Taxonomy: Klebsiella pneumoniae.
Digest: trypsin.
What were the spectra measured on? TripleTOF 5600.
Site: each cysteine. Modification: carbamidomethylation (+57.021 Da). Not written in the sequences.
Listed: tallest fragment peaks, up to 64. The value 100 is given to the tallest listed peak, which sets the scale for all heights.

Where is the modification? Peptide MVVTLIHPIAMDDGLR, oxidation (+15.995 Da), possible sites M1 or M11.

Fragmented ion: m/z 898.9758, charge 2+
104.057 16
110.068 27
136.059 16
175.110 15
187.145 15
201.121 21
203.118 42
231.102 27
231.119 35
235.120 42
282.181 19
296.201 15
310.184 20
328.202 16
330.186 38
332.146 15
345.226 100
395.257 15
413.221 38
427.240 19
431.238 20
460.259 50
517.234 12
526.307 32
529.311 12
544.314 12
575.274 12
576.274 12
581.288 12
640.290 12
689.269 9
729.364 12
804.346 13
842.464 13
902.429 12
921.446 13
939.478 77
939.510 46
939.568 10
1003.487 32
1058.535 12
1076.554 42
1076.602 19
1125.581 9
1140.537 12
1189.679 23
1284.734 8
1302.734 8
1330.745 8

The modification is located at M11, i.e. MVVTLIHPIAM(ox)DDGLR. Take b2 at 231.119, b3 at 330.186 and y9 at 1003.487: this evidence fits M11 and not M1.

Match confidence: near certain
Marked peaks:
345.226	y3
460.259	y4
575.274	y5
1003.487	y9
1140.537	y10
231.119	b2
330.186	b3
431.238	b4
544.314	b5
328.202	y3-NH3
1076.554	y10-CH4SO
413.221	b4-H2O
526.307	b5-H2O
529.311	b10-H2O++
203.118	a2
235.120	int HP
282.181	int PIA